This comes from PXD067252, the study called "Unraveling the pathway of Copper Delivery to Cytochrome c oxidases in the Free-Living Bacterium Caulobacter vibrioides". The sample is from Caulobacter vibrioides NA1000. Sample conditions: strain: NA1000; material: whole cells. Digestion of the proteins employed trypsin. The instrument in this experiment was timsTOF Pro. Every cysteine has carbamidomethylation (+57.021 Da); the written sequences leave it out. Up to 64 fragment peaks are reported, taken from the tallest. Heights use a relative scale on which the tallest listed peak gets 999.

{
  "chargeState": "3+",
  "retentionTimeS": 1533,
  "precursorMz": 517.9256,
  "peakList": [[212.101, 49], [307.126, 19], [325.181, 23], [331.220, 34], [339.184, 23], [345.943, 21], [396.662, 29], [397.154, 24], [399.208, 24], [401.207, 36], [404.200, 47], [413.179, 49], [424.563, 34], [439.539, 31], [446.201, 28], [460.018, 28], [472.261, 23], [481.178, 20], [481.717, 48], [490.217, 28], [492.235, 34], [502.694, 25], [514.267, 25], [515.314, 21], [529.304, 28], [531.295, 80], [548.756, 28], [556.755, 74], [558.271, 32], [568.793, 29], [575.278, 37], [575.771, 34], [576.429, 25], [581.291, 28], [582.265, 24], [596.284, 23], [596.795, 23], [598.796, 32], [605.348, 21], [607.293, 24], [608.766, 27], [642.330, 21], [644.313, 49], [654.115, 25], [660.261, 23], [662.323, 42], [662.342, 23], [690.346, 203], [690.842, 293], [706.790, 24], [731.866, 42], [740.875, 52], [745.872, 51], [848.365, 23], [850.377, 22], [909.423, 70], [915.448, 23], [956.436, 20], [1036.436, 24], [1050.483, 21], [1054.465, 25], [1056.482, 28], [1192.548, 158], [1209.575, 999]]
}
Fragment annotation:
331.220: y2 +RR
531.295: y4 +AE
399.208: y6++ +HE
556.755: y8++ +WE
1209.575: y9 +P
690.346: y11++ +GL
740.875: y12++ +T
514.267: y4-NH3
642.330: y5-H2O
909.423: y7-NH3
1192.548: y9-NH3
596.284: y9-H2O++
731.866: y12-H2O++
212.101: b3-H2O
325.181: b4-H2O
413.179: internal PWE
690.842: y11++ isotope
Peptide: ATGLPWEHEAERR (prob. 99%)
Chemical formula: C67H102N22O21; Matched intensity: 62%; Cleavages seen: 7 of 12; Protein: Glutamate racemase (murI, A0A0H3CCL4); Taxon: Caulobacter vibrioides; Neutral mass: 1550.755 Da; Residues the ladder does not order: G3-L4, W6-E7, H8-E9, A10-E11